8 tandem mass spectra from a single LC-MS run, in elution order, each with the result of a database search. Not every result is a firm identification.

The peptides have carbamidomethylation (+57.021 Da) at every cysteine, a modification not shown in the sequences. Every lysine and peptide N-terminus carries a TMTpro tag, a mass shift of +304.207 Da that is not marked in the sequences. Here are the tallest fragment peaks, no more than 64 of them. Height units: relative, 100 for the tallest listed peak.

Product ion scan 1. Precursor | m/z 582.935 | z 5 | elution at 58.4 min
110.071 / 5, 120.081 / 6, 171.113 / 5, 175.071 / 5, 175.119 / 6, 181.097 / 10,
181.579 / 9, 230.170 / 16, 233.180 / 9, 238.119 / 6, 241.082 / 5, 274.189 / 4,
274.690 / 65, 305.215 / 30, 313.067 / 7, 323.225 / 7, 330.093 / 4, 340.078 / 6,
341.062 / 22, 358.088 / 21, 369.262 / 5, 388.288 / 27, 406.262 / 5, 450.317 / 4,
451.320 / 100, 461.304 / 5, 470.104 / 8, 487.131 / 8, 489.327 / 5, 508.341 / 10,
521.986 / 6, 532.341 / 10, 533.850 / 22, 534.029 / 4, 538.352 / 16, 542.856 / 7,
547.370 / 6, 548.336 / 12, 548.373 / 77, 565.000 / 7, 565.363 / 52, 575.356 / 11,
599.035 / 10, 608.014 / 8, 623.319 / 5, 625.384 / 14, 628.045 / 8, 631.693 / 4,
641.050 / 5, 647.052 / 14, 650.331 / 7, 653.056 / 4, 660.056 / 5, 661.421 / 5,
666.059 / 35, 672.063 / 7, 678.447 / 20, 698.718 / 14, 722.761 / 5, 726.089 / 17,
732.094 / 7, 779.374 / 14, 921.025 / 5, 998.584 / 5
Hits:
* KVSKQEEAS[Phospho]GGPTAPK (low, 55%)
* KVS[Phospho]KQEEASGGPTAPK (very low, 35%)
Same sequence; the site is what is uncertain.
Species: Homo sapiens
Explained peaks, taking the likeliest candidate: y1+ (451.320), y2+ (548.373), y2++ (274.690), b1++ (369.262), b11+++ (698.718), b11-H3PO4++ (998.584), tag ion (305.215)

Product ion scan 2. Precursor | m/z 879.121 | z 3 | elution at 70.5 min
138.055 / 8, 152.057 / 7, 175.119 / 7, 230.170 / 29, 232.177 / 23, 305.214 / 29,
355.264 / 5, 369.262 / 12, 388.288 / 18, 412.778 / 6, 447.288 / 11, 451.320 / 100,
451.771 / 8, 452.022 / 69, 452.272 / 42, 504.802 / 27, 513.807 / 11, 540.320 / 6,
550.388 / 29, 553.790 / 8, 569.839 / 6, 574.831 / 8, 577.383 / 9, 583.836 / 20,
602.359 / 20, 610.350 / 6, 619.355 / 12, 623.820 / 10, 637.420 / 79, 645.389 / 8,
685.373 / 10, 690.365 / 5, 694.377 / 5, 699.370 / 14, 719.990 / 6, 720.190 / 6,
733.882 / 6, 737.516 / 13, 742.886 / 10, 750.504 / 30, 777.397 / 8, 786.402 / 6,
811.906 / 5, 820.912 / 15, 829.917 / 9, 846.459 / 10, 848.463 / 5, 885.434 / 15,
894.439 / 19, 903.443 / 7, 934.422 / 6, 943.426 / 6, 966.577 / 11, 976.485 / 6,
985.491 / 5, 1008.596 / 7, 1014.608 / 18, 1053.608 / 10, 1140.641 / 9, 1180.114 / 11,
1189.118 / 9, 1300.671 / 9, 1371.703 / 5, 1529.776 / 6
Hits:
* KSS[Phospho]DASACSSSEISVK (fairly high, 90%)
* KS[Phospho]SDASACSSSEISVK (very low, 5%)
Same sequence; the site is what is uncertain.
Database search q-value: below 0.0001
Species: Homo sapiens
Explained peaks, taking the likeliest candidate: y1+ (451.320), y2+ (550.388), y3+ (637.420), y4+ (750.504), y6+ (966.577), y7+ (1053.608), y8+ (1140.641), y9+ (1300.671), y10+ (1371.703), y12+ (1529.776), b1+ (737.516), b1++ (369.262), b2++ (412.778), b4++ (553.790), b12++ (943.426), b3-H3PO4++ (447.288), b4-H3PO4+ (1008.596), b4-H3PO4++ (504.802), b5-H3PO4++ (540.320), b6-H3PO4++ (583.836), b6-H2O++ (623.820), b7-H3PO4++ (619.355), b8-H3PO4++ (699.370), b9-H3PO4++ (742.886), b10-H3PO4++ (786.402), b11-H3PO4++ (829.917), b12-H3PO4++ (894.439), b12-H2O++ (934.422), precursor-H3PO4+++ (846.459), tag ion (305.214)

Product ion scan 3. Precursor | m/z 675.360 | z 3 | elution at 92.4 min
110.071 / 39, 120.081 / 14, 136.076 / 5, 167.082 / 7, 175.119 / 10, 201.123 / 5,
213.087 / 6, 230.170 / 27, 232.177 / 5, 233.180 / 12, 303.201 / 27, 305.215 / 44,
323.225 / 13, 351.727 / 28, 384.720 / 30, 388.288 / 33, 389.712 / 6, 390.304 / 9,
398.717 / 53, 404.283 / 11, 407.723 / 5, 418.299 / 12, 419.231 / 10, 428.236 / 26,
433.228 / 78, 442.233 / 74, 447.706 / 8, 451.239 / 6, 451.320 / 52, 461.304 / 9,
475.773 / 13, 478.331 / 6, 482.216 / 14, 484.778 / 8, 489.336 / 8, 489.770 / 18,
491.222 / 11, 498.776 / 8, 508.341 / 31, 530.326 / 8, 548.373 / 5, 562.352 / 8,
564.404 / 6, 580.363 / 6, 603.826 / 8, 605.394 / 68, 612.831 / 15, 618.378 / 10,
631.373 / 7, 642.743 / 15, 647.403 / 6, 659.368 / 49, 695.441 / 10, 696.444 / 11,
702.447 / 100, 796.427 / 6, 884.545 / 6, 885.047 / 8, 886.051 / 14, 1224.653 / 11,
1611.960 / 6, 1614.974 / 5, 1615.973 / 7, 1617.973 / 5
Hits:
* VGS[Phospho]EHSLLDPPGK (high, 99%)
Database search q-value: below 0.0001
Species: Homo sapiens
Explained peaks: y1+ (451.320), y2+ (508.341), y3+ (605.394), y3++ (303.201), y4+ (702.447), y4++ (351.727), b1+ (404.283), b2+ (461.304), b5++ (447.706), b6++ (491.222), b3-H3PO4+ (530.326), b4-H3PO4+ (659.368), b5-H3PO4+ (796.427), b5-H3PO4++ (398.717), b6-H3PO4++ (442.233), b6-H2O++ (482.216), b7-H3PO4++ (498.776), b9-H3PO4+ (1224.653), b9-H3PO4++ (612.831), internal SL (201.123), internal DP (213.087), Imm-H (110.071), tag ion (305.215)

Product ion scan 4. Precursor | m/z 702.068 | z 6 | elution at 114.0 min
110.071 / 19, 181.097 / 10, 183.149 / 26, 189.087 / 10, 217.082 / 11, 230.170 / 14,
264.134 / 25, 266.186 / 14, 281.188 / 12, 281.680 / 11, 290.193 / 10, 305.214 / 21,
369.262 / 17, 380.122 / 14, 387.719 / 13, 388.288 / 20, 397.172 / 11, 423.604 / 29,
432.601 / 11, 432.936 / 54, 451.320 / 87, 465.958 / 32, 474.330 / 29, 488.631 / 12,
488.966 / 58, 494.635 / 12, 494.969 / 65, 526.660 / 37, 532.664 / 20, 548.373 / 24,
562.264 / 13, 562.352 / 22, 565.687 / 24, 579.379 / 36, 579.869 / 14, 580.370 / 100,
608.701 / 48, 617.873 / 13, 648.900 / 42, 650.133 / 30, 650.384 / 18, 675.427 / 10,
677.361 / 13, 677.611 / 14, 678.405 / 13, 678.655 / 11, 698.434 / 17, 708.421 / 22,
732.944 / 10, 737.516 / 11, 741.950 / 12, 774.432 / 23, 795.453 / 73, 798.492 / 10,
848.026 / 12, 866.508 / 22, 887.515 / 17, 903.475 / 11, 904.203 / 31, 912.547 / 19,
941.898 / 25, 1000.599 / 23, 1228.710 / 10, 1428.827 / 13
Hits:
* KPLPDHVSIVEPKDEILPTT[Phospho]PISEQK (medium, 80%)
* KPLPDHVSIVEPKDEILPT[Phospho]TPISEQK (very low, 20%)
Same sequence; the site is what is uncertain.
Species: Homo sapiens
Explained peaks, taking the likeliest candidate: y1+ (451.320), y2+ (579.379), y2++ (290.193), y3+ (708.421), y4+ (795.453), b1+ (737.516), b1++ (369.262), b3++ (474.330), b5++ (580.370), b6++ (648.900), b6+++ (432.936), b7++ (698.434), b7+++ (465.958), b8++ (741.950), b8+++ (494.969), b9++ (798.492), b9+++ (532.664), b10++ (848.026), b10+++ (565.687), b11++ (912.547), b11+++ (608.701), b15+++ (866.508), b16+++ (904.203), b17+++ (941.898), y2-NH3+ (562.352), y2-NH3++ (281.680), b8-H2O++ (732.944), internal SE-CO (189.087), internal SE (217.082), internal PTT[Phospho] (380.122), internal EPKD (774.432), internal PKDEI (887.515), internal PKDEIL (1000.599), Imm-H (110.071), tag ion (305.214)

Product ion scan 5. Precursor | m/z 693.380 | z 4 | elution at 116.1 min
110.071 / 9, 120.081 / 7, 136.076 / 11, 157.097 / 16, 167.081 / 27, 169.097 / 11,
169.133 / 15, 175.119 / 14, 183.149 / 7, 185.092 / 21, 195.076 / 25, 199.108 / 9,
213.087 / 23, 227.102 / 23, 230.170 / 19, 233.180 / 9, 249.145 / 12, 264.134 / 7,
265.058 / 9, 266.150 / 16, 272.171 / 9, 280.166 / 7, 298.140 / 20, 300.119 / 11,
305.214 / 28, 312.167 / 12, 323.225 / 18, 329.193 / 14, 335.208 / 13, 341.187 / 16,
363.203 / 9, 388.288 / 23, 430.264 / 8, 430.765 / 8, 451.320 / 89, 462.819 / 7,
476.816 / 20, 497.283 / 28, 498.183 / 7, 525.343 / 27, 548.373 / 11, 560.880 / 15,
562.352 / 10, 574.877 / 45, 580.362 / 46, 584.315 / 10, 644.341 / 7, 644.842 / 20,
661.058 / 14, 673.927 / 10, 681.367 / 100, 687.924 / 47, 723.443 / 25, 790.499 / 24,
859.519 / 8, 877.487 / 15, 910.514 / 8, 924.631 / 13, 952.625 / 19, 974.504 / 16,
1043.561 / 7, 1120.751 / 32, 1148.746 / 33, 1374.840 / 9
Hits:
* RPLPALPVPEAPSPS[Phospho]PVPSPAPGR (fairly high, 85%)
* RPLPALPVPEAPS[Phospho]PSPVPSPAPGR (very low, 15%)
Same sequence; the site is what is uncertain.
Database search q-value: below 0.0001
Species: Homo sapiens
Explained peaks, taking the likeliest candidate: y1+ (175.119), y3+ (329.193), y5+ (497.283), y5++ (249.145), y6+ (584.315), y7+ (681.367), y7++ (341.187), y9+ (877.487), b6+ (952.625), b6++ (476.816), b7++ (525.343), b8+ (1148.746), b8++ (574.877), b10+ (1374.840), b10++ (687.924), b11++ (723.443), y3-NH3+ (312.167), y11-H3PO4+ (1043.561), a6+ (924.631), a8+ (1120.751), internal PAP (266.150), internal PEA (298.140), tag ion (305.214)

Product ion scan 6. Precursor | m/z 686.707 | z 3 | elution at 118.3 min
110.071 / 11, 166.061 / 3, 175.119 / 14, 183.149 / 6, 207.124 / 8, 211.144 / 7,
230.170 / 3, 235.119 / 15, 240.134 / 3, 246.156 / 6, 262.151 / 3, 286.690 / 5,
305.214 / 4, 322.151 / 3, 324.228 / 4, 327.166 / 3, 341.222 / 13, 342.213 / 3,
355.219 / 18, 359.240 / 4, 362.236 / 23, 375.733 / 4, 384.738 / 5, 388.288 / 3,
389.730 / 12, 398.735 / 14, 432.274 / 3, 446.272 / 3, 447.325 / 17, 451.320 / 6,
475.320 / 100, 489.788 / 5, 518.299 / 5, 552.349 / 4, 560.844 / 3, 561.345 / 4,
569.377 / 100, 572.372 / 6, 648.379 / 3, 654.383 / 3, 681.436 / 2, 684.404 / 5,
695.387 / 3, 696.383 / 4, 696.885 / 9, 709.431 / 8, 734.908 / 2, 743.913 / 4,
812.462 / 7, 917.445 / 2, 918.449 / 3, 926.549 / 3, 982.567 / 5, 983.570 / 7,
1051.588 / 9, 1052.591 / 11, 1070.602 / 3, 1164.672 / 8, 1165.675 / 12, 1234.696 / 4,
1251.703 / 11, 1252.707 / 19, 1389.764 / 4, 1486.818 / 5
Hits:
* GIPHSLS[Phospho]GLQDPIIAR (medium, 75%)
* GIPHS[Phospho]LSGLQDPIIAR (very low, 20%)
Same sequence; the site is what is uncertain.
Species: Homo sapiens
Explained peaks, taking the likeliest candidate: y1+ (175.119), y2+ (246.156), y3+ (359.240), y5+ (569.377), y6+ (684.404), y7+ (812.462), y9+ (982.567), b1+ (362.236), b2+ (475.320), b3+ (572.372), b4+ (709.431), b4++ (355.219), b5++ (398.735), y3-NH3+ (342.213), y5-NH3+ (552.349), y10-H3PO4+ (1051.588), y11-H3PO4+ (1164.672), y12-H3PO4+ (1251.703), b5-H2O++ (389.730), b6-H2O++ (446.272), b7-H3PO4++ (489.788), b8-H3PO4++ (518.299), b11-H3PO4++ (696.383), a2+ (447.325), a4+ (681.436), internal IP-CO (183.149), internal PH-CO (207.124), internal IP (211.144), internal PH (235.119), internal PHS (322.151), internal PII (324.228), Imm-H (110.071), tag ion (305.214), y10-H3PO4+ M+1 (1052.591)

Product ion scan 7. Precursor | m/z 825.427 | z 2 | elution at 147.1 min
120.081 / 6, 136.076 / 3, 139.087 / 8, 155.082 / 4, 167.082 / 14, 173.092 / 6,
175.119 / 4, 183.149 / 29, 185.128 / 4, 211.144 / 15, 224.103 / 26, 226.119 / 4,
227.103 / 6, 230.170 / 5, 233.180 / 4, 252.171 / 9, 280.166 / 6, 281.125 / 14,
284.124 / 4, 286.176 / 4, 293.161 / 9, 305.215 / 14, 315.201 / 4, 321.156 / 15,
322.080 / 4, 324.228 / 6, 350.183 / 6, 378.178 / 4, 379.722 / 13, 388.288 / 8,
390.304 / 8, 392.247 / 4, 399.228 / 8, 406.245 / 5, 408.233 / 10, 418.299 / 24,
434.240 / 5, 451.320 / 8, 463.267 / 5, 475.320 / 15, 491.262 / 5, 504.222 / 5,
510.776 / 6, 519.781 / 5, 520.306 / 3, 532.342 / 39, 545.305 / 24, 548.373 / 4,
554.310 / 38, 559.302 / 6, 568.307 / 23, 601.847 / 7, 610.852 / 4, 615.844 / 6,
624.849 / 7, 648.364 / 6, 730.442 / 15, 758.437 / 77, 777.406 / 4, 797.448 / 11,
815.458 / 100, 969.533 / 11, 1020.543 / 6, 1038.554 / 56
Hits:
* LGGPEGPGS[Phospho]PLLAT (high, 99%)
Species: Homo sapiens
Explained peaks: b1+ (418.299), b2+ (475.320), b3+ (532.342), b5+ (758.437), b6+ (815.458), b8+ (969.533), y2-H2O+ (173.092), y3-H2O+ (286.176), y11-H3PO4+ (1020.543), b6-H2O+ (797.448), b9-H3PO4+ (1038.554), a1+ (390.304), a5+ (730.442), internal GP (155.082), internal PL-CO (183.149), internal LA (185.128), internal PL (211.144), internal PE (227.103), internal GPE (284.124), internal PGS[Phospho] (322.080), internal PLL (324.228), tag ion (305.215)

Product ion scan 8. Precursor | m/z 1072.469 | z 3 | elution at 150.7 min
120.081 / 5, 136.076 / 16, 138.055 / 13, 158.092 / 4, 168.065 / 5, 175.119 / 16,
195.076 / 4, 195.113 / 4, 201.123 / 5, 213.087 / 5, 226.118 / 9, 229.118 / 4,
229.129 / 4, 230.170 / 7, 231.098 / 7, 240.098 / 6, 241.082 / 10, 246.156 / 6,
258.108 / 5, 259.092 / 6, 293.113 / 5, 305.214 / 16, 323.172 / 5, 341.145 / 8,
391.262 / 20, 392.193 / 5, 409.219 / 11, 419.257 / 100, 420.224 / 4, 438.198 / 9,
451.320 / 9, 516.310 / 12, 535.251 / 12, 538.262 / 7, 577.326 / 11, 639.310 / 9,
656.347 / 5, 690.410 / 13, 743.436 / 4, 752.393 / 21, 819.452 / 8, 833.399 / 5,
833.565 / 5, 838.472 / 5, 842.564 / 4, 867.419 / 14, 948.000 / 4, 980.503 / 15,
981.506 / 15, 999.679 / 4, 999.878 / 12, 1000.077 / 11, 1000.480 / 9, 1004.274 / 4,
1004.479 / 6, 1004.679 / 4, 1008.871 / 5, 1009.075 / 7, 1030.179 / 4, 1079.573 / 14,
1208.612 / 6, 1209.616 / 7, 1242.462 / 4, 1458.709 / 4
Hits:
* NPPPQDY[Phospho]ESDDDSYEVLDLTEYAR (medium, 70%)
* NPPPQDYES[Phospho]DDDSYEVLDLTEYAR (very low, 25%)
Same sequence; the site is what is uncertain.
Species: Homo sapiens
Explained peaks, taking the likeliest candidate: y1+ (175.119), y2+ (246.156), y3+ (409.219), y4+ (538.262), y5+ (639.310), y6+ (752.393), y7+ (867.419), y8+ (980.503), y9+ (1079.573), y10+ (1208.612), y12+ (1458.709), b1+ (419.257), b2+ (516.310), b5+ (838.472), y1-NH3+ (158.092), y2-NH3+ (229.129), y3-NH3+ (392.193), a1+ (391.262), internal PP (195.113), internal EV-CO (201.123), internal TE-H2O (213.087), internal PQ (226.118), internal EV (229.118), internal TE (231.098), internal YE (293.113), internal PPQ (323.172), internal PQD (341.145), internal PPPQ (420.224), internal PPQD (438.198), internal PPPQD (535.251), Imm-Y (136.076), tag ion (305.214), y8+ M+1 (981.506), y10+ M+1 (1209.616)

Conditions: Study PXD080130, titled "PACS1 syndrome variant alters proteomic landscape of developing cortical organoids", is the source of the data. This sample is of Homo sapiens origin. Sample details: material: cortical organoids. The digest was prepared with trypsin. Which instrument and fragmentation? Orbitrap Fusion Lumos and HCD.